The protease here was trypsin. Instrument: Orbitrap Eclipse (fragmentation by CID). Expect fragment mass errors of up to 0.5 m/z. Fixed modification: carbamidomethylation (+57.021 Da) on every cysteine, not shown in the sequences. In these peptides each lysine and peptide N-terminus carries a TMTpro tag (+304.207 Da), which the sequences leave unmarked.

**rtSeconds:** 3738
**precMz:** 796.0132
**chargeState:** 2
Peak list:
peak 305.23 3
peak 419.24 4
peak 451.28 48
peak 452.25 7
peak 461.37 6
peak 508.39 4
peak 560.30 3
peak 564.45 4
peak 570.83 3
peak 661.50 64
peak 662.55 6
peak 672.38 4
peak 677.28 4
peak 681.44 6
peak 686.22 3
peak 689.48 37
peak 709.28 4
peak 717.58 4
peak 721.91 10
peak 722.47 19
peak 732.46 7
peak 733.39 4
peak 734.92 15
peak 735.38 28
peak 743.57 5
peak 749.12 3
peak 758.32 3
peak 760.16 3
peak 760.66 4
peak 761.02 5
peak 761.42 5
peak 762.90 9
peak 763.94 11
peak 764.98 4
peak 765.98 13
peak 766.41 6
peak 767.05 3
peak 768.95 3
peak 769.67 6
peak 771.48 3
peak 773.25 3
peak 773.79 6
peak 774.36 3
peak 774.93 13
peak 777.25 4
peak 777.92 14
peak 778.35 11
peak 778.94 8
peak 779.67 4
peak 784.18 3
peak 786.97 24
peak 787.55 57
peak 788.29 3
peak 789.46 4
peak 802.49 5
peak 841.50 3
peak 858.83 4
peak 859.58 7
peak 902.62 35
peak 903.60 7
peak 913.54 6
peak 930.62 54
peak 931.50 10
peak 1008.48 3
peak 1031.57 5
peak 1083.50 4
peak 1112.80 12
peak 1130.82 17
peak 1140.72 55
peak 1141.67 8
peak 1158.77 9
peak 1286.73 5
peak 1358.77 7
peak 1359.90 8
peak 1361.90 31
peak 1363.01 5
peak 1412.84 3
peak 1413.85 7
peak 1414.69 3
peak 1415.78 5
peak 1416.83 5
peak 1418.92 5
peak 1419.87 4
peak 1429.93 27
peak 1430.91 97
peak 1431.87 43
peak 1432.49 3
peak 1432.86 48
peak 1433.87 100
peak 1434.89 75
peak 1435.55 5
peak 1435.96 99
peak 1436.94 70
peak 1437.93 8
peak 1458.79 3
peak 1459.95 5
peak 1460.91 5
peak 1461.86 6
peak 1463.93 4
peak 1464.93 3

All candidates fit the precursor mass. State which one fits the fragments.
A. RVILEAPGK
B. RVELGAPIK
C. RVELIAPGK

RVELGAPIK, candidate B. A count of matched b and y ions gives 10 for A, 16 for B and 14 for C.

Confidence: 0.99
Matched peaks: y1 451.28 | y1+i 452.25 | b1 461.37 | y2 564.45 | y3 or a3 661.50 | b3-NH3 672.38 | b3 689.48 | y4 732.46 | y4+i 733.39 | prec-H2O²⁺ 786.97 | y5 789.46 | b4 802.49 | b5-H2O 841.50 | b5 859.58 | y6 902.62 | y6+i 903.60 | b6-NH3 913.54 | b6 930.62 | b6+i 931.50 | y8-H2O or a8 1112.80 | y8 1130.82 | b8 1140.72 | b8+i 1141.67